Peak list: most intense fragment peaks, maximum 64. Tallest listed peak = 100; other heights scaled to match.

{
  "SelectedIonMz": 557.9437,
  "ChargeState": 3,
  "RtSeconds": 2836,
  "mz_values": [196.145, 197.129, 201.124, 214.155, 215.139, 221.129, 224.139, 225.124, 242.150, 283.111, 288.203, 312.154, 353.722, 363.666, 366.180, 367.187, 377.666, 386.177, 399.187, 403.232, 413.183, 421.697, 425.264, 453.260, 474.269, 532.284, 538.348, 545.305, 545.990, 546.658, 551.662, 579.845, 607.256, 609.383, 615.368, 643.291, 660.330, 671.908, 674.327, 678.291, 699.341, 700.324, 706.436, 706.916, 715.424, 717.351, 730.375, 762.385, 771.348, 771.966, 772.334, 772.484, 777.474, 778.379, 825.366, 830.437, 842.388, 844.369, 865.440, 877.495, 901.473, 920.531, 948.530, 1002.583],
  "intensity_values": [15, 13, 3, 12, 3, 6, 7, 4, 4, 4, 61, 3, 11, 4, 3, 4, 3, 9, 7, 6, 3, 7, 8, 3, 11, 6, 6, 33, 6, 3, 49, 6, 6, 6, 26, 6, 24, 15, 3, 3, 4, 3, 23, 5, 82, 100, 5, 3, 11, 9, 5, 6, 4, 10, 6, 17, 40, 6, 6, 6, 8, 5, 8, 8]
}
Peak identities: 288.20 = y2, 403.23 = y3, 474.27 = y4, 545.31 = y5, 660.33 = y6, 717.35 = y7, 830.44 = y8, 901.47 = y9, 643.29 = b5, 771.35 = b6, 386.18 = b6^2, 842.39 = b7, 421.70 = b7^2, 699.34 = y7-H2O, 700.32 = y7-NH3, 377.67 = b6-NH3^2, 825.37 = b7-NH3, 413.18 = b7-NH3^2, 283.11 = a2
Interpretation: M[+15.9949]YKGFQALGDAADIR (prob. 0.99)
Monoisotopic mass: 1670.8086 Da
Share of listed intensity explained: 45%
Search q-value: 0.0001
Protein: Metalloproteinase inhibitor 1 (TIMP1, P01033)
Organism: Homo sapiens
Precursor neutral mass: 1670.809 Da
Looks chimeric with: QLSLARPQAPALHLR, 3+, precursor 557.67. Ions: 242.15 = b2, 425.26 = y3, 538.35 = y4, 609.38 = y5, 706.44 = y6, 777.47 = y7, 1002.58 = y9

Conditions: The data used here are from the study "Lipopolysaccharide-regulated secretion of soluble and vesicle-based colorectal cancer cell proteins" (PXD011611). Taxon: Homo sapiens. Conditions of this sample: health: colorectal cancer. Digestion of the proteins employed trypsin. Fragmentation: HCD; instrument: Q Exactive.